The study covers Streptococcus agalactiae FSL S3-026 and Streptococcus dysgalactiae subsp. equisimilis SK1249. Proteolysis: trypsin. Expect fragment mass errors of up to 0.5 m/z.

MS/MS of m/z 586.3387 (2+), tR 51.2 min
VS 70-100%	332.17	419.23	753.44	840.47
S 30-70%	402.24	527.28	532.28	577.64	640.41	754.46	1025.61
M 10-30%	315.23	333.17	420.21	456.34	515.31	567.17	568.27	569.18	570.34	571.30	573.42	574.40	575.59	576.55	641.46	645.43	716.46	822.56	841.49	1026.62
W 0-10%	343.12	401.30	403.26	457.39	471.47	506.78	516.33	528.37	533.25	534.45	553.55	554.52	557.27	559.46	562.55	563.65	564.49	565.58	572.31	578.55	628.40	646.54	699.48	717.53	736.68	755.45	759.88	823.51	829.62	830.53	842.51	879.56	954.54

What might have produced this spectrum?
AAAELALISGQK
Probability: 0.99
Alternatives: none

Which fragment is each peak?
y_3	332.17
y_4	419.23
y_5	532.28
y_6	645.43
y_7	716.46
y_8	829.62
b_4	343.12
b_5	456.34
b_6	527.28
b_7	640.41
b_8	753.44
b_9	840.47
b_11	1025.61
y_4-H2O	401.30
y_4-NH3	402.24
y_6-NH3	628.40
b_9-H2O	822.56
b_10-H2O	879.56
a_4 or y_3-NH3	315.23
y_5-NH3 or y_10++	515.31
precursor-H2O++	577.64
y_4-NH3 M+1	403.26
y_4 M+1	420.21
b_5 M+1	457.39
b_6 M+1	528.37
y_5 M+1	533.25
b_7 M+1	641.46
y_6 M+1	646.54
y_7 M+1	717.53
b_8 M+1	754.46
b_9-H2O M+1	823.51
b_9 M+1	841.49
b_11 M+1	1026.62

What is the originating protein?
Large ribosomal subunit protein uL5 (rplE, Q8E7S9, Streptococcus agalactiae), residues 54 to 65 (not unique: other genes encoding it, 1).

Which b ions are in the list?
b4, b5, b6, b7, b8, b9 and b11.

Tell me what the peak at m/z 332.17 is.
m/z 332.17 is y_3: the last 3 residues (GQK), charge 1+.

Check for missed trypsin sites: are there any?
None present.